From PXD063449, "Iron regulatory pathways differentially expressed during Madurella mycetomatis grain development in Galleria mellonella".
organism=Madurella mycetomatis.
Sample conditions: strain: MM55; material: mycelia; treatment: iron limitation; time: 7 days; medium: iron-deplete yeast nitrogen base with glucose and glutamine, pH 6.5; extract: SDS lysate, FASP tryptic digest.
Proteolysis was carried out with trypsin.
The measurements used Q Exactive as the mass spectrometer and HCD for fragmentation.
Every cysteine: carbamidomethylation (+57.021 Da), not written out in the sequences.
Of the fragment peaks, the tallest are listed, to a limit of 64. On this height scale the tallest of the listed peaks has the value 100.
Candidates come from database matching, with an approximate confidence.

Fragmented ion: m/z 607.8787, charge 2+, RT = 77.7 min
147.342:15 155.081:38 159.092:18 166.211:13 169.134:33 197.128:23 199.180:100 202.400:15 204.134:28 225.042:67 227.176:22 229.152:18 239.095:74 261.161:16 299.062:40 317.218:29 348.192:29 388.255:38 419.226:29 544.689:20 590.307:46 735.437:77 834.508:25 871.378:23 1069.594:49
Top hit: LLGPVSFLALGK
Probability: 0.99
Mods: none
Mass error: -0.5 ppm
Matched intensity: 42%
Bond coverage: 6 of 11
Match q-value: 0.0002
Species: Madurella mycetomatis
Neutral mass: 1213.743 Da
Interpreted peaks: {"199.180": "a2", "735.437": "y7", "388.255": "y4", "348.192": "internal SFL", "419.226": "internal SFLA", "317.218": "y3", "204.134": "y2", "834.508": "y8", "227.176": "b2"}